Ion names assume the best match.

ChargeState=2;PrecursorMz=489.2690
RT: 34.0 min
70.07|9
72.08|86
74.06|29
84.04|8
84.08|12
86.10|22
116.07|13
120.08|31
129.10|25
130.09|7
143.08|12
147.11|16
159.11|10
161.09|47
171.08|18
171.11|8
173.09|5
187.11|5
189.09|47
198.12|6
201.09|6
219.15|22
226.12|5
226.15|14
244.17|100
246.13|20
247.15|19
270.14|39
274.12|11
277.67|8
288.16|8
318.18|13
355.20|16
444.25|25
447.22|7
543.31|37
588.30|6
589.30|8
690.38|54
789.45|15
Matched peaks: 70.07 [immonium P], 72.08 [immonium V], 74.06 [a1], 84.04 [immonium E-H2O], 84.08 [immonium K-NH3], 120.08 [immonium F], 129.10 [y1-H2O], 130.09 [y1-NH3], 147.11 [y1], 159.11 [internal-SV-CO], 161.09 [a2], 171.08 [b2-H2O], 171.11 [internal-VA], 173.09 [internal-AE-CO], 187.11 [internal-SV], 189.09 [b2], 201.09 [internal-AE], 219.15 [internal-VF-CO], 226.15 [y2-H2O], 244.17 [y2], 247.15 [internal-VF], 270.14 [b3-H2O], 288.16 [b3], 318.18 [internal-FVA], 355.20 [y3-H2O], 444.25 [y4], 447.22 [internal-FVAE], 543.31 [y5], 690.38 [y6], 789.45 [y7]
Suggested sequence: TSVFVAEPK, probability 99%
PTMs: none | Formula: C45H72N10O14 | Bond coverage: 6 of 8 | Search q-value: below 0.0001 | Precursor neutral mass: 976.523 Da

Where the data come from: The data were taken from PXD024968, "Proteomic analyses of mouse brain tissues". Sample: Mus musculus. The protease used was trypsin. Acquisition: HCD on Q Exactive HF.